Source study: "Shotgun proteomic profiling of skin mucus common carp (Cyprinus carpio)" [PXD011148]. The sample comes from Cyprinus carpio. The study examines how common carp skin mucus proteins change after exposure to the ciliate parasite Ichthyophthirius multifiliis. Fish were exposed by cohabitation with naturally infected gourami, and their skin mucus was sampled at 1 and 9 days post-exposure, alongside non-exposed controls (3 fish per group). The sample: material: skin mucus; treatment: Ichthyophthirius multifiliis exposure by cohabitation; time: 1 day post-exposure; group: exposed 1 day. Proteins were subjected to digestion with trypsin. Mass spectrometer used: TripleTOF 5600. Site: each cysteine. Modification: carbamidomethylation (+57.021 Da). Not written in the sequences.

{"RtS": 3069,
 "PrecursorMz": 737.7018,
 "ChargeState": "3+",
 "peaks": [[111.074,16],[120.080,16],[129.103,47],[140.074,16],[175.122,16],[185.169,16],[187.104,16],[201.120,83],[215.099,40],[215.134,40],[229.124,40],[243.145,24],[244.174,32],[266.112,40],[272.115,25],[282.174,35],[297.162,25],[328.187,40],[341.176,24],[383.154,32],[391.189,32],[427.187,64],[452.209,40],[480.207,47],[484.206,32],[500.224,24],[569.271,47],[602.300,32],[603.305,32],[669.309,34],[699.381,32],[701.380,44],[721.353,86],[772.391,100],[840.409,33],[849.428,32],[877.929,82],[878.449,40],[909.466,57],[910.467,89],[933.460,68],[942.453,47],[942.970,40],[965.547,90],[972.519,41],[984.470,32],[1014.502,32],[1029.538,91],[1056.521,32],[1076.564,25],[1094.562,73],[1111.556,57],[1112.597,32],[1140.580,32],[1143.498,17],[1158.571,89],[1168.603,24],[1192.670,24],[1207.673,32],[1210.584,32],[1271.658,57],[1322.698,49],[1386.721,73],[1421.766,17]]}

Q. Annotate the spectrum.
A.
y9	972.519
y10 +G	1029.538
y11 +E	1158.571
y12 +I	1271.658
y16++	849.428
y17++ +G	877.929
y18++ +E	942.453
y20++ +DI	1056.521
b2 +VD	215.099
b3 +I	328.187
b19++	984.470
y1-H2O	129.103
y10-CH4SO	965.547
y11-H2O	1140.580
y12-CH4SO	1207.673
y13-CH4SO	1322.698
y14-CH4SO	1421.766
y16-H2O++	840.409
y18-H2O++	933.460
a2	187.104
int PDVDIE	669.309

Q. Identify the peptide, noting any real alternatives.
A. VDIEGPDVDIEGPEGGIKM(+15.99)PK (prob. 0.99)

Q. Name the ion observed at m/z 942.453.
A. m/z 942.453: y18++, the last 18 residues (EGPDVDIEGPEGGIKMPK), charge 2+.